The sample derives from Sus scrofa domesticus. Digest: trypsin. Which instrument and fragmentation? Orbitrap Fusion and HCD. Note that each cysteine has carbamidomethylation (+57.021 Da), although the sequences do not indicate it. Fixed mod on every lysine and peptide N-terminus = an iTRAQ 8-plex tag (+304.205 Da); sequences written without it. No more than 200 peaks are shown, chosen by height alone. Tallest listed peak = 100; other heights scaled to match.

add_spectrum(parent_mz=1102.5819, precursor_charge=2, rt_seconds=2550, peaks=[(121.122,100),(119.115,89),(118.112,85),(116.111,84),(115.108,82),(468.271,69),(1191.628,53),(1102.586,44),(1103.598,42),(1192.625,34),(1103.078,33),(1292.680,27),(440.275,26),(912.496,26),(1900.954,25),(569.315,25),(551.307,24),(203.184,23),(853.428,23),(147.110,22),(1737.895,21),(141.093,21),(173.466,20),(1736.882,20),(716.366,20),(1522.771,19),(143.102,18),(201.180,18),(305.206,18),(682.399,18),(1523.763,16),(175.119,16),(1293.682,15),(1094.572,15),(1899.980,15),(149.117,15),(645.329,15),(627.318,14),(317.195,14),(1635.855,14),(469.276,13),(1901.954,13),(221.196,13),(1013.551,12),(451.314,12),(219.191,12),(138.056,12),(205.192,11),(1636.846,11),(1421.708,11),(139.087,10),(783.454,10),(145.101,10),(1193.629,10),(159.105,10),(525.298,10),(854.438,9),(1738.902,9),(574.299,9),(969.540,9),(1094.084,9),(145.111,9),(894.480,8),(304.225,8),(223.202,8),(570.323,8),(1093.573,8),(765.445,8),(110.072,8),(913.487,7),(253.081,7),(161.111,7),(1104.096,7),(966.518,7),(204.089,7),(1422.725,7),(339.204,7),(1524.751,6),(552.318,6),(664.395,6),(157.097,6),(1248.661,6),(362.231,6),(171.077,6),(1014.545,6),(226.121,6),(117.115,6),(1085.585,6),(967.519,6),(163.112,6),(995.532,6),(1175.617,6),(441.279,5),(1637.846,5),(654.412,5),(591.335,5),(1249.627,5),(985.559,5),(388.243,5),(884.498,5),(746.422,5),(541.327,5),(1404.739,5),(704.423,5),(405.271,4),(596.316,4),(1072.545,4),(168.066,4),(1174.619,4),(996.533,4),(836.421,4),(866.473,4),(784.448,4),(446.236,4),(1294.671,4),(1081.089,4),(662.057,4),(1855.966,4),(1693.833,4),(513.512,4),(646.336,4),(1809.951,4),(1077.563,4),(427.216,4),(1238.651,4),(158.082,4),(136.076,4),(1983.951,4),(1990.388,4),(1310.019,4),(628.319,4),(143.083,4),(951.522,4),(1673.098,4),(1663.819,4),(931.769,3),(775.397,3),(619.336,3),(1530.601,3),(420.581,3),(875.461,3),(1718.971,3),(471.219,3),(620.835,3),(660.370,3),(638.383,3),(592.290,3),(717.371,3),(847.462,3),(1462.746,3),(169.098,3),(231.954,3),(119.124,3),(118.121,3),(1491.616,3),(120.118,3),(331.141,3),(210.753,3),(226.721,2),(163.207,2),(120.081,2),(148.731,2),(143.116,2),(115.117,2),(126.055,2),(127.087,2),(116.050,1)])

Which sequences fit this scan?
YTLTETPQLHAAQEAAR, 99%

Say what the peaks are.
175.119 (y1), 317.195 (y3), 446.236 (y4), 574.299 (y5), 645.329 (y6), 716.366 (y7), 853.428 (y8), 427.216 (y8 2+), 966.518 (y9), 1094.572 (y10), 1191.628 (y11), 596.316 (y11 2+), 1292.680 (y12), 1421.708 (y13), 1522.771 (y14), 1635.855 (y15), 1736.882 (y16), 468.271 (b1), 569.315 (b2), 682.399 (b3), 783.454 (b4), 912.496 (b5), 1013.551 (b6), 1238.651 (b8), 627.318 (y6-H2O), 1077.563 (y10-NH3), 1174.619 (y11-NH3), 551.307 (b2-H2O), 664.395 (b3-H2O), 765.445 (b4-H2O), 894.480 (b5-H2O), 995.532 (b6-H2O), 440.275 (a1), 541.327 (a2), 654.412 (a3), 884.498 (a5), 985.559 (a6), 1093.573 (precursor-H2O 2+), 1102.586 (precursor 2+), 143.083 (AA internal), 226.121 (PQ internal), 339.204 (PQL internal), 110.072 (immonium H), 136.076 (immonium Y), 115.108 (tag reporter), 115.117 (tag reporter), 116.111 (tag reporter), 117.115 (tag reporter), 118.112 (tag reporter), 118.121 (tag reporter), 119.115 (tag reporter), 120.118 (tag reporter), 121.122 (tag reporter), 441.279 (a1 isotope), 469.276 (b1 isotope), 570.323 (b2 isotope), 628.319 (y6-H2O isotope), 646.336 (y6 isotope), 717.371 (y7 isotope), 854.438 (y8 isotope), 967.519 (y9 isotope), 996.533 (b6-H2O isotope), 1175.617 (y11-NH3 isotope), 1192.625 (y11 isotope), 1193.629 (y11 2nd isotope), 1293.682 (y12 isotope), 1523.763 (y14 isotope), 1636.846 (y15 isotope), 1637.846 (y15 2nd isotope), 1737.895 (y16 isotope), 1738.902 (y16 2nd isotope)